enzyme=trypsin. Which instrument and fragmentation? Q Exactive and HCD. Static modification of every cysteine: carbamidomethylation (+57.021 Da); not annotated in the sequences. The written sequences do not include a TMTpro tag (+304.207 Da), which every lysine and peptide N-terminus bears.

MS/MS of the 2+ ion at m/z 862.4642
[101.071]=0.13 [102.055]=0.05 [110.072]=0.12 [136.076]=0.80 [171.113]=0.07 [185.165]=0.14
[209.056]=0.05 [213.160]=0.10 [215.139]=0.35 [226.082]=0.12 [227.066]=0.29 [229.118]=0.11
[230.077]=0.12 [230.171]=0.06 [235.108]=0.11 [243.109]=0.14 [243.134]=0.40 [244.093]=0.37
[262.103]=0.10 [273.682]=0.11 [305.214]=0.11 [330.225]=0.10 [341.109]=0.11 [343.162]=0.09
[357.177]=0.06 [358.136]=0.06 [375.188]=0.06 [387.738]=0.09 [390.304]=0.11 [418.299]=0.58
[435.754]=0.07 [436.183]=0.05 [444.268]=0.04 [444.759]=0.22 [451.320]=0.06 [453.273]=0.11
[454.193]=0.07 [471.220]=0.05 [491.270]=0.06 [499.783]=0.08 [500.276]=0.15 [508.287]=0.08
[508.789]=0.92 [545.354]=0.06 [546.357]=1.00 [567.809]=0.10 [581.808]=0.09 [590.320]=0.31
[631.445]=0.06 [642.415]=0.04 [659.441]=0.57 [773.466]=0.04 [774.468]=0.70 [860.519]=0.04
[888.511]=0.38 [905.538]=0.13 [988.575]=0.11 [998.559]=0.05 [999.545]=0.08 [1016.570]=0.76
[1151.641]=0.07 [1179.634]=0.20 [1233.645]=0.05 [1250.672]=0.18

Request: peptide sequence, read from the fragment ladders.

Precursor m/z = 862.4642, charge = 2+, neutral mass = 1722.914 Da.

b series, N-terminal end first, starting from the mass of a proton (1.007):
b1 418.299: +417.292 = L/I with the terminal +304.21
b2 546.357: +128.058 = Q
b3 659.441: +113.084 = L/I
b4 774.468: +115.027 = D
b5 888.511: +114.043 = N
b6 1016.570: +128.059 = Q
b7 1179.634: +163.064 = Y
b8 1250.672: +71.038 = A
Last b ion to MH+ minus water: 455.24 = an open gap

Partial sequence: LQLDNQYA<455.24>. L stands for leucine or isoleucine, which have the same mass.

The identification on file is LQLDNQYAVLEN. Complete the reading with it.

455.24: VLEN, 455.238 by calculation
The whole peptide comes to 1722.911 Da, against 1722.914 measured.

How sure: 0.99
Ion assignments: 262.10 is y2 | 375.19 is y3 | 418.30 is b1 | 546.36 is b2 | 659.44 is b3 | 774.47 is b4 | 888.51 is b5 | 1016.57 is b6 | 1179.63 is b7 | 1250.67 is b8 | 244.09 is y2-H2O | 357.18 is y3-H2O | 642.42 is b3-NH3 | 998.56 is b6-H2O | 999.55 is b6-NH3 | 1233.65 is b8-NH3 | 390.30 is a1 | 631.45 is a3 | 860.52 is a5 | 988.58 is a6 | 1151.64 is a7 | 171.11 is internal-AV | 185.17 is internal-VL-CO | 213.16 is internal-VL | 215.14 is internal-LE-CO | 229.12 is internal-LD | 230.08 is internal-DN | 235.11 is internal-YA | 243.11 is internal-NQ | 243.13 is internal-LE | 343.16 is internal-LDN | 358.14 is internal-DNQ | 471.22 is internal-QLDN | 101.07 is immonium Q | 102.06 is immonium E | 136.08 is immonium Y | 305.21 is tag ion